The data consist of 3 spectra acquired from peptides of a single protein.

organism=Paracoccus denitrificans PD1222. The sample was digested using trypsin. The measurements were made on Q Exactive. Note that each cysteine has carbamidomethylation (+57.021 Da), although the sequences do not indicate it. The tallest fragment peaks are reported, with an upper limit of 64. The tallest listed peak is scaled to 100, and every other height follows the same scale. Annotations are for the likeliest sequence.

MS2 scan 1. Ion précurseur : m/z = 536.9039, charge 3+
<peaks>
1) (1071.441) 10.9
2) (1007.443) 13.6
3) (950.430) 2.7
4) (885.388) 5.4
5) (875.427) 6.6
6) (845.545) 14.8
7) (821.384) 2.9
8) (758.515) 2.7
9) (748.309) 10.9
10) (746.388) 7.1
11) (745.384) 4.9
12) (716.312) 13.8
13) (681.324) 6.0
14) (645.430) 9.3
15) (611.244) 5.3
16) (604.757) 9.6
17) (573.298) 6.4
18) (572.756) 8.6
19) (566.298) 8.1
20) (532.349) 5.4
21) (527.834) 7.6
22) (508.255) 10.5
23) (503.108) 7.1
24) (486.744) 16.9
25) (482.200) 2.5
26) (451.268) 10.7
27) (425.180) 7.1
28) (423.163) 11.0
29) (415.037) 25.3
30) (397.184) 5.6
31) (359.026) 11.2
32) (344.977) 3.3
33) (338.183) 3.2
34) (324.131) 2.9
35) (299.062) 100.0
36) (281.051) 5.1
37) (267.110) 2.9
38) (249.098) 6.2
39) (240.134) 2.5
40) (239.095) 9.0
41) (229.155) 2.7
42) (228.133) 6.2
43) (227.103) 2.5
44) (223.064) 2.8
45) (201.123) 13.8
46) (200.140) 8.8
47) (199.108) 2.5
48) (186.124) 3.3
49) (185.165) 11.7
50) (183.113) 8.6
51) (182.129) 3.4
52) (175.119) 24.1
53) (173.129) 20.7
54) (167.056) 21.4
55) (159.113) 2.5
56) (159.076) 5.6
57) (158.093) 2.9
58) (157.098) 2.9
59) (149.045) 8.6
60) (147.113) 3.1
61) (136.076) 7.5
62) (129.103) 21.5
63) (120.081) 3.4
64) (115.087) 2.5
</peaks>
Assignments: 175.12 (y1), 338.18 (y2), 451.27 (y3), 566.30 (y4), 681.32 (y5), 885.39 (y7), 1071.44 (y9), 604.76 (y10++), 748.31 (y13++), 201.12 (b2), 158.09 (y1-NH3), 821.38 (y7-CH4SO), 950.43 (y8-CH4SO), 1007.44 (y9-CH4SO), 572.76 (y10-CH4SO++), 716.31 (y13-CH4SO++), 183.11 (b2-H2O), 173.13 (a2), 324.13 (int. EHG), 425.18 (int. SAEH), 136.08 (immonium Y)
Peptide: ISAEHGEGM[Oxidation]DDLYR
Match confidence: near certain, 99%

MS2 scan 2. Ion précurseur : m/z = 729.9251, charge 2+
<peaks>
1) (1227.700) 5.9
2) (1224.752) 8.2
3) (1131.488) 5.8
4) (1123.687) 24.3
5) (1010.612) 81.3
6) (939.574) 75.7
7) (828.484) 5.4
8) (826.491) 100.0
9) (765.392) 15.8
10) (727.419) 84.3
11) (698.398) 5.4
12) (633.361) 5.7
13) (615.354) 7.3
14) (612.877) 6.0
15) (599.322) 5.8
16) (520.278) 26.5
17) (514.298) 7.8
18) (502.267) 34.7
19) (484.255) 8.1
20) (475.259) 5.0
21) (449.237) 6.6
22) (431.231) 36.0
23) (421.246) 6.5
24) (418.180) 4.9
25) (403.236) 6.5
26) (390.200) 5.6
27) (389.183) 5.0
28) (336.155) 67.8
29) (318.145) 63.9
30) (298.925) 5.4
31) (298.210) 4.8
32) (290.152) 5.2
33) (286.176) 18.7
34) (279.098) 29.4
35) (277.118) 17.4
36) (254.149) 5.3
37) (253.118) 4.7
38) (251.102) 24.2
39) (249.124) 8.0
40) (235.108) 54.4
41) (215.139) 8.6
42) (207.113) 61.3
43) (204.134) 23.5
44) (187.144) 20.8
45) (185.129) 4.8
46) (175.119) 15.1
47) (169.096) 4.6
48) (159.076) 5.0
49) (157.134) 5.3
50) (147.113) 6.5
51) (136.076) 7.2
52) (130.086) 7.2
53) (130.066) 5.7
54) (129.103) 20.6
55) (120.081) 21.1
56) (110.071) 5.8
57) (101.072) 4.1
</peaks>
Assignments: 147.11 (y1), 204.13 (y2), 514.30 (y5), 727.42 (y7), 826.49 (y8), 939.57 (y9), 1010.61 (y10), 1123.69 (y11), 1224.75 (y12), 612.88 (y12++), 235.11 (b2), 336.16 (b3), 449.24 (b4), 520.28 (b5), 633.36 (b6), 129.10 (y1-H2O), 130.09 (y1-NH3), 286.18 (y3-NH3), 318.15 (b3-H2O), 431.23 (b4-H2O), 502.27 (b5-H2O), 615.35 (b6-H2O), 207.11 (a2), 421.25 (a4), 157.13 (int. LA-CO), 185.13 (int. LA), 187.14 (int. TL-CO), 215.14 (int. TL), 249.12 (int. FT), 298.21 (int. LAI), 120.08 (immonium F)
Peptide: SFTLAIVGRPNVGK
Match confidence: near certain, 99%

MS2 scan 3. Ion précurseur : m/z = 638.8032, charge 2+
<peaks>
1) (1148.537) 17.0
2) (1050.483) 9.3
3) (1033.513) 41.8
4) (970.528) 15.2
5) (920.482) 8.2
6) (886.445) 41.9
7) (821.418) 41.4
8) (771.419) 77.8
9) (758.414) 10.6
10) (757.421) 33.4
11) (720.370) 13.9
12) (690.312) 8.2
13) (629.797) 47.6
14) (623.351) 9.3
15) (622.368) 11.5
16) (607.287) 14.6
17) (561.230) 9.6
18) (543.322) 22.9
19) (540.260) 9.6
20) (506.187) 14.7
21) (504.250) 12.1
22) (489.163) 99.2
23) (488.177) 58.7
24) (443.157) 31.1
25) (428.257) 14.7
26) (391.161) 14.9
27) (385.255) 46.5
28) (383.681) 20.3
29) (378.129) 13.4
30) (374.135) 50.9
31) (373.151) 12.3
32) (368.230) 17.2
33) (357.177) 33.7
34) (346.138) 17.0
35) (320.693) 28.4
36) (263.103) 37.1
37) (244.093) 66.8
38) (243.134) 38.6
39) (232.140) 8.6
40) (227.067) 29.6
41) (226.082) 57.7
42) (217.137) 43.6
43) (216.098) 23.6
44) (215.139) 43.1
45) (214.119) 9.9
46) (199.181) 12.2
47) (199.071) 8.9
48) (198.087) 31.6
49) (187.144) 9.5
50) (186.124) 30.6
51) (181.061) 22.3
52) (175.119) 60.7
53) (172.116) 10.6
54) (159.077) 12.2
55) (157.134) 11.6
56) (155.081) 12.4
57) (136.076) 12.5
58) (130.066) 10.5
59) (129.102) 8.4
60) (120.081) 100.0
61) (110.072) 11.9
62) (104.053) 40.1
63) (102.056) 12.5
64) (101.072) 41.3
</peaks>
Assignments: 175.12 (y1), 385.26 (y3), 543.32 (y5), 320.69 (y6++), 771.42 (y7), 886.45 (y8), 1033.51 (y9), 1148.54 (y10), 244.09 (b2), 391.16 (b3), 506.19 (b4), 368.23 (y3-NH3), 622.37 (y6-H2O), 623.35 (y6-NH3), 226.08 (b2-H2O), 227.07 (b2-NH3), 373.15 (b3-H2O), 374.14 (b3-NH3), 488.18 (b4-H2O), 489.16 (b4-NH3), 101.07 (a1), 216.10 (a2), 629.80 (parent-H2O++), 155.08 (int. PG), 159.08 (int. GT), 263.10 (int. DF), 378.13 (int. DFD), 104.05 (immonium M), 120.08 (immonium F)
Peptide: QDFDMPGTPIR
Match confidence: near certain, 99%

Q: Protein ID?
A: GTPase Der (der, A1B4S0).

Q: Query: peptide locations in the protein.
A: SFTLAIVGRPNVGK (2-15), ISAEHGEGMDDLYR (144-157), QDFDMPGTPIR (442-452).

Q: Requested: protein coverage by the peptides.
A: Sequence coverage is 8% (39 of 489 residues).